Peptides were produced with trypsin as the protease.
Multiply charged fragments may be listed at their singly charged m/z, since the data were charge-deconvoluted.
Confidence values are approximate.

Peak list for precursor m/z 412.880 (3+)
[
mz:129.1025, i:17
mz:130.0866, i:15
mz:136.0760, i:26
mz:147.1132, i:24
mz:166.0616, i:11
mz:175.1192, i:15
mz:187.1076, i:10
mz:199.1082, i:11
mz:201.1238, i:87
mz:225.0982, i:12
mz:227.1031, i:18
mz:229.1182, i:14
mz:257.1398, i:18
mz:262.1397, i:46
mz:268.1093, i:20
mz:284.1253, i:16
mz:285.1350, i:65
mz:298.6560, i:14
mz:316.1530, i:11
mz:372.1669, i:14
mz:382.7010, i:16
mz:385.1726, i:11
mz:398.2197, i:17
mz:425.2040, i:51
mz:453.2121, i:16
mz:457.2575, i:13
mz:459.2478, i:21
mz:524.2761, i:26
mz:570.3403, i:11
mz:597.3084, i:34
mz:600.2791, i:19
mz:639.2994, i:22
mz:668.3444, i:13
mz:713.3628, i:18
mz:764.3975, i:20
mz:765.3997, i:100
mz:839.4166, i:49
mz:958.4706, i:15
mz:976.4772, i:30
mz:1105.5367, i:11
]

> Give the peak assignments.
129.1025 [y(1)-H2O], 130.0866 [y(1)-NH3], 136.0760 [Y immonium], 147.1132 [y(1)], 262.1397 [y(2)], 316.1530 [internal SID], 372.1669 [internal FHS], 398.2197 [b(3)], 425.2040 [y(3)], 453.2121 [internal HSID], 524.2761 [y(4)], 639.2994 [y(5)], 713.3628 [b(6)], 839.4166 [y(7)], 958.4706 [y(8)-H2O], 976.4772 [y(8)], 1105.5367 [y(9)-H2O]

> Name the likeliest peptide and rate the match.
IFHSIDVYDK (99%)

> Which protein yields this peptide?
Uncharacterized protein LOC113507617 (LOC113507617, A0A7E5X1D7, Trichoplusia ni), residues 462 to 471.

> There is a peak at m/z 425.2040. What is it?
Assignment for m/z 425.2040: y(3), i.e. the last 3 residues (YDK), charge 1+.